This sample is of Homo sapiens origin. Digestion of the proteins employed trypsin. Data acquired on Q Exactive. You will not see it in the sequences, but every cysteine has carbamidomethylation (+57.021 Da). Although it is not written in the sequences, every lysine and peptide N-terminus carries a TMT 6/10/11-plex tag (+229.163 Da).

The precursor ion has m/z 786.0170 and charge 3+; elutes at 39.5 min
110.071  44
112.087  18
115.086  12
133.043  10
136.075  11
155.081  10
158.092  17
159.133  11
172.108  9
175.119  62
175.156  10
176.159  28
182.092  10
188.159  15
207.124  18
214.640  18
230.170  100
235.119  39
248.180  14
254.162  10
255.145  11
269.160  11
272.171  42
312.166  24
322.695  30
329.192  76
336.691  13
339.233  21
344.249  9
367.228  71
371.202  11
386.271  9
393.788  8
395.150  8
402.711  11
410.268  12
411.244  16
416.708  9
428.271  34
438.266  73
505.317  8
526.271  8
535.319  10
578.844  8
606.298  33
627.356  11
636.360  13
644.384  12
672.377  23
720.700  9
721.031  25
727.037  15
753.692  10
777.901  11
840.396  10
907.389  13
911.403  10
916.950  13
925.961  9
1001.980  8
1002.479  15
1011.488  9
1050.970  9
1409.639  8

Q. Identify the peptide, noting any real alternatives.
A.
1. HAPHCLS(ph)EEEGEQDRPR [99%]

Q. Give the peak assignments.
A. y1 +R at 175.119, y2 +P at 272.171, y3 +R at 428.271, y3++ at 214.640, b1 +H at 367.228, b2 +A at 438.266, b3 +P at 535.319, b4 +H at 672.377, b4++ at 336.691, b5++ +C at 416.708, y1-NH3 at 158.092, y2-H2O at 254.162, y2-NH3 at 255.145, y3-NH3 at 411.244, y4-NH3 at 526.271, y7-NH3 at 840.396, a1 at 339.233, a2 at 410.268, a4 at 644.384, int(PH-CO) at 207.124, int(PH) at 235.119, int(PHC) at 395.150, imm H at 110.071, imm R-NH3 at 112.087, imm C(cam) at 133.043, cleaved tag at 230.170

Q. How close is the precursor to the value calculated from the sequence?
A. The computed m/z is 786.0161; the error is therefore +1.1 ppm.

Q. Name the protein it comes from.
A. DnaJ homolog subfamily B member 6 (DNAJB6, O75190), residues 271 to 287.

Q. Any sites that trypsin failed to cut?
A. Zero missed sites.

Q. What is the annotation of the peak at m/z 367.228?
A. At m/z 367.228 the ion is b1, which denotes the first residue (H), charge 1+.